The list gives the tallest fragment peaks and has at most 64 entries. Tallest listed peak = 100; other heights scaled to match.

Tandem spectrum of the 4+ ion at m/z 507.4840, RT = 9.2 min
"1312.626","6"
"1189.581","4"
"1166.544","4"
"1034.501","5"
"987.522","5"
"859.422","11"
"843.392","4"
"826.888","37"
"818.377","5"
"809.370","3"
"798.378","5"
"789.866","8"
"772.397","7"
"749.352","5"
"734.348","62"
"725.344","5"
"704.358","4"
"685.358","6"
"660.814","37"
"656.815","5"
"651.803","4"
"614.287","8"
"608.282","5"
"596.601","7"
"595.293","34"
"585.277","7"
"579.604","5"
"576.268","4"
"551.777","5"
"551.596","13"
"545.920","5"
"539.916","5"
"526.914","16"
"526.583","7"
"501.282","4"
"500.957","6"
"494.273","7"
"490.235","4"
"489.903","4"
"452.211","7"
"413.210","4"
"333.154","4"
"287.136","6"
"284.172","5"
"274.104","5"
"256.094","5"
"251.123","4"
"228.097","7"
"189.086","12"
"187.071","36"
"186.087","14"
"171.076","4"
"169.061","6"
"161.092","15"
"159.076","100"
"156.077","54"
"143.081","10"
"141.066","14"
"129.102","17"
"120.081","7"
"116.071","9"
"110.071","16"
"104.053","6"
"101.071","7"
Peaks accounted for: 156.077: y1, 284.172: y2, 413.210: y3, 685.358: y6, 772.397: y7, 859.422: y8, 987.522: y9, 551.777: y10++, 1189.581: y11, 595.293: y11++, 660.814: y12++, 734.348: y13++, 489.903: y13+++, 798.378: y14++, 826.888: y15++, 551.596: y15+++, 585.277: y16+++, 614.287: y17+++, 187.071: b2, 274.104: b3, 651.803: y12-H2O++, 725.344: y13-H2O++, 789.866: y14-NH3++, 818.377: y15-NH3++, 169.061: b2-H2O, 256.094: b3-H2O, 159.076: a2, 161.092: internal-ST-CO, 171.076: internal-ST-H2O, 186.087: internal-GQ, 189.086: internal-ST, 287.136: internal-TGQ, 333.154: internal-GQF, 101.071: immonium Q, 104.053: immonium M, 110.071: immonium H, 120.081: immonium F, 490.235: y13+++ M+1
Match: DASTGQFMSDKSSGSKEKH - almost certain
PTMs: none
Chemical formula: C82H131N25O33S
Calculated monoisotopic mass: 2025.9062 Da
Error: +0.4 ppm
Backbone bonds with an ion: 15 of 18
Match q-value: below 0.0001
Protein: Uncharacterized protein (CXT95_01455, A0A2N8IXS5)
Protein positions: 46-64
Taxon: Akkermansia muciniphila

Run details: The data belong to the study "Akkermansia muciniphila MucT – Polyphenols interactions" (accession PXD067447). In terms of species, the sample is from Akkermansia muciniphila ATCC BAA-835. Conditions of this sample: strain: MucT (ATCC BAA-835); material: cells; medium: basal medium; treatment: vehicle control; time: 21 h. Protease: trypsin. Fragmentation: HCD; instrument: Orbitrap Exploris 480.